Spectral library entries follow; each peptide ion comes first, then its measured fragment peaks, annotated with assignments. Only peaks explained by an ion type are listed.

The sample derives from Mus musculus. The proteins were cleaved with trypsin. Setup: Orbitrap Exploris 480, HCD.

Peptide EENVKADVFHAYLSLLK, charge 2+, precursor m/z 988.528
110.07 533 Imm-H
120.08 245 Imm-F
129.10 963 y1-H2O
130.09 282 y1-NH3
136.08 433 Imm-Y
147.11 492 y1
241.08 262 b2-H2O
259.09 383 b2
260.20 348 y2
355.12 842 b3-H2O
373.13 999 b3
444.21 311 a4
460.31 401 y4
472.20 361 b4
585.28 333 b10²⁺
620.80 567 b11²⁺
671.33 247 b6
702.33 487 b12²⁺
752.93 274 y13²⁺
793.38 713 b14-H2O²⁺
802.40 248 b14²⁺
807.49 401 y7
944.55 450 y8
979.52 369 prec-H2O²⁺
1091.63 428 y9
1190.69 248 y10
1305.72 517 y11
1376.76 822 y12
1504.85 491 y13
Estimated probability: 0.99

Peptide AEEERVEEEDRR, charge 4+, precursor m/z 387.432
112.09 220 Imm-R-NH3
166.11 904 y2²⁺
173.09 589 a2
175.12 677 y1
201.09 178 b2
223.63 672 y3²⁺
288.15 237 y4²⁺
352.67 210 y5²⁺
363.52 138 y8³⁺
406.53 493 y9³⁺
417.19 184 y6²⁺
449.55 999 y10³⁺
466.72 285 y7²⁺
492.56 991 y11³⁺
536.26 109 y8-NH3²⁺
558.26 200 y4-NH3
600.78 170 y9-NH3²⁺
Estimated probability: 0.99

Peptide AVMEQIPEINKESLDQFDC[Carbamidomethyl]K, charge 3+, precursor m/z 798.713
120.08 181 Imm-F
129.10 585 y1-H2O
143.12 941 a2
147.11 192 y1
171.11 555 b2
199.11 162 int. PE-CO
227.10 479 int. PE
233.10 156 int. ME-CO
240.10 184 int. EQ-H2O
258.11 312 int. EQ
261.09 392 int. ME
302.15 170 b3
307.14 691 y2
340.19 200 int. IPE
389.15 798 int. MEQ
422.17 208 y3
431.20 128 b4
454.23 136 int. PEIN
569.24 176 y4
582.33 118 int. PEINK
680.27 144 y5-NH3
697.30 224 y5
812.32 198 y6
853.39 204 y14-NH3²⁺
861.90 999 y14²⁺
918.45 203 y15²⁺
925.41 121 y7
1012.44 350 y8
1141.48 293 y9
1269.58 161 y10
1383.62 259 y11
1722.80 268 y14
Estimated probability: 0.99